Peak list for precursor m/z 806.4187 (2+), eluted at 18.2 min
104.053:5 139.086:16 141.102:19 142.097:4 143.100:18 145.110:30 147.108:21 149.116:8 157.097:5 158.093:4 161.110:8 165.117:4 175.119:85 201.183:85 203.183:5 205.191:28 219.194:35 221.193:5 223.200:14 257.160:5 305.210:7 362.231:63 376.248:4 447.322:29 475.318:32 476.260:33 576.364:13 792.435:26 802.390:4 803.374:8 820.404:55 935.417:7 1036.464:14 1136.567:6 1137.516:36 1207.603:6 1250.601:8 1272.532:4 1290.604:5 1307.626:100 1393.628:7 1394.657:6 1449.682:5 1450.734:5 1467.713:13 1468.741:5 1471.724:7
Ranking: {"(+304.21)-GLTTDQSEAMVR": 0.99}
Molecular formula: C59[13C]7H114N19[15N]O24S | Calculated monoisotopic mass: 1610.8241 Da | Explained intensity: 49% | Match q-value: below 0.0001 | Protein match: Cytoplasmic dynein 1 heavy chain 1 (A0A3Q1GM75) | Protein's organism: Acanthochromis polyacanthus | Order not shown by the fragments: Q6-E8, M10-V11
Fragment annotation: 104.053 is imm. M, 158.093 is y1-NH3, 175.119 is y1, 257.160 is y2-NH3, 305.210 is cleaved tag, 362.231 is b1, 447.322 is a2, 475.318 is b2, 476.260 is y4, 576.364 is b3, 792.435 is b5, 802.390 is y7-H2O, 803.374 is y7-NH3, 820.404 is y7, 935.417 is y8, 1036.464 is y9, 1136.567 is b8, 1137.516 is y10, 1207.603 is b9, 1250.601 is y11

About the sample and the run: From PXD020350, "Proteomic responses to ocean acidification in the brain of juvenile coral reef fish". The sample was prepared from Acanthochromis polyacanthus. Digestion was done with trypsin. MS/MS acquired on Q Exactive HF.